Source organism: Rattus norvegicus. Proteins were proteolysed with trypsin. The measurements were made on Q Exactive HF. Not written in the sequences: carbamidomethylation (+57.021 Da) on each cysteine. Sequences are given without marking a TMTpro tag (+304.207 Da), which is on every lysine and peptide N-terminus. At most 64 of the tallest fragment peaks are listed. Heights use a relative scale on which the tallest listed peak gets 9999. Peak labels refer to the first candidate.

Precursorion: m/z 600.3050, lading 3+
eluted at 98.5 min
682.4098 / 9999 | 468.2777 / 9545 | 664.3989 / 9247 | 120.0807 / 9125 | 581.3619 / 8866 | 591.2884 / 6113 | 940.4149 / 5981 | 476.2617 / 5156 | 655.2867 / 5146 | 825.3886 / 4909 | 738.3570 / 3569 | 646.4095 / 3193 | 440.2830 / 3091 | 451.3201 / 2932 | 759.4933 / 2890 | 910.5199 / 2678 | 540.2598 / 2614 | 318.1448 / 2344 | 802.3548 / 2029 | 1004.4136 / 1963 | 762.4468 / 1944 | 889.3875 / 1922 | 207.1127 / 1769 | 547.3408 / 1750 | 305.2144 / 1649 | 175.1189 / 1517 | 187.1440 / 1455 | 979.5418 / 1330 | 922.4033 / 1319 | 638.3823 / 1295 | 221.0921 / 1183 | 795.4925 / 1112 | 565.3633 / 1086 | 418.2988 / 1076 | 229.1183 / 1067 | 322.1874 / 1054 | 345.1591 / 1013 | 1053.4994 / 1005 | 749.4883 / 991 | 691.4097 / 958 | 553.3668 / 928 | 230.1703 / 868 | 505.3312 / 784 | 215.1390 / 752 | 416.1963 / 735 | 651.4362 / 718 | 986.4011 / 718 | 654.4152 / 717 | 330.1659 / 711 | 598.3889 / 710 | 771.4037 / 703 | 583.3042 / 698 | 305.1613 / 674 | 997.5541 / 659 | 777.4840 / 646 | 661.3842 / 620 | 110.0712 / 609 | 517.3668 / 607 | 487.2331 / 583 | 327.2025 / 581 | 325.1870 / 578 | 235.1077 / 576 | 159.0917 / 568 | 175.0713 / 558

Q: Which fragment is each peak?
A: y(1) (175.1189), y(2) (322.1874), y(4) (540.2598), y(5) (655.2867), y(6) (802.3548), y(7) (889.3875), y(8) (1004.4136), b(1) (468.2777), b(2) (581.3619), b(3) (682.4098), b(4) (795.4925), b(5) (910.5199), b(6) (997.5541), y(2)-NH3 (305.1613), y(4)-CH4SO (476.2617), y(5)-CH4SO (591.2884), y(6)-CH4SO (738.3570), y(7)-CH4SO (825.3886), y(8)-CH4SO (940.4149), y(8)-H2O (986.4011), y(9)-CH4SO (1053.4994), b(3)-H2O (664.3989), b(4)-H2O (777.4840), b(6)-H2O (979.5418), a(1) (440.2830), a(2) (553.3668), a(3) (654.4152), int LT-CO (187.1440), int SF-CO (207.1127), int LT (215.1390), int LD (229.1183), int SF (235.1077), int TLD (330.1659), Imm-F (120.0807), tag ion (305.2144)

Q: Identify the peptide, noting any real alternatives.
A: YLTLDSFDAM(+15.99)FR [almost certain, 99%]

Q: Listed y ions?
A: y1, y2, y4, y5, y6, y7 and y8.

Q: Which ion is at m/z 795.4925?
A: The peak at m/z 795.4925 comes from b(4), that is, the first 4 residues (YLTL), charge 1+.

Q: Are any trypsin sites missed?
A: Zero.

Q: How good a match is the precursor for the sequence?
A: Theoretical m/z = 600.3050, thus error = 0.0 ppm.